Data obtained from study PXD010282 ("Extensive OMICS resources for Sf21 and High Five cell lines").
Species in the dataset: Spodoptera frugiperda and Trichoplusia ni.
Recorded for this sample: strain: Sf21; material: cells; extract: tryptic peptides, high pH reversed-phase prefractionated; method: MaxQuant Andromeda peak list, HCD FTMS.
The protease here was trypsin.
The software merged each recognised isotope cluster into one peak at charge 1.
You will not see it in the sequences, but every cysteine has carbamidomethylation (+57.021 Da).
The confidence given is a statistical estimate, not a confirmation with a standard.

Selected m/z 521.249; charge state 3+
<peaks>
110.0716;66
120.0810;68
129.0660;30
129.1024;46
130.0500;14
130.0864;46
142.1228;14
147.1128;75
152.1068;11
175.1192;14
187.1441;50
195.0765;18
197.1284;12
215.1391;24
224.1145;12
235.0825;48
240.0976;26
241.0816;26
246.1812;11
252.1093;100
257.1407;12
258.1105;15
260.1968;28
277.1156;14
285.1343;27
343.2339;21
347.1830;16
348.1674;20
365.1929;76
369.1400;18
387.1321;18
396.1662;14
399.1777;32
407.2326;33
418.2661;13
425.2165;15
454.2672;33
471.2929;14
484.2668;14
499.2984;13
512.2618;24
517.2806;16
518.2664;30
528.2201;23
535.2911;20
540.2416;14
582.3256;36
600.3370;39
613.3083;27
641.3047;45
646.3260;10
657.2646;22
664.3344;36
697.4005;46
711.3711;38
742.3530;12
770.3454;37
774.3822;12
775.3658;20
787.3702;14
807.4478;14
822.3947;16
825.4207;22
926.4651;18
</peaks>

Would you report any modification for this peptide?
Yes, specifically oxidation on M10.

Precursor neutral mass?
1560.725 Da [(m/z − 1.00728) × 3].

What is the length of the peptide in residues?
12 residues long.

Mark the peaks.
147.1128: y1
260.1968: y2
407.2326: y3
535.2911: y4
664.3344: y5
365.1929: b3
512.2618: b4
641.3047: b5
770.3454: b6
129.1024: y1-H2O
130.0864: y1-NH3
343.2339: y3-CH4SO
471.2929: y4-CH4SO
517.2806: y4-H2O
518.2664: y4-NH3
600.3370: y5-CH4SO
646.3260: y5-H2O
774.3822: y6-H2O
775.3658: y6-NH3
347.1830: b3-H2O
348.1674: b3-NH3
484.2668: a4
613.3083: a5
742.3530: a6
399.1777: int NHF
528.2201: int NHFE
110.0716: immonium H
120.0810: immonium F

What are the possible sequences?
INHFEEQEQM(+15.99)IK (prob. 99%)

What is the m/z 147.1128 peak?
Assignment for m/z 147.1128: y1, i.e. the last residue (K), charge 1+.

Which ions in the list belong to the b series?
b3, b4, b5 and b6.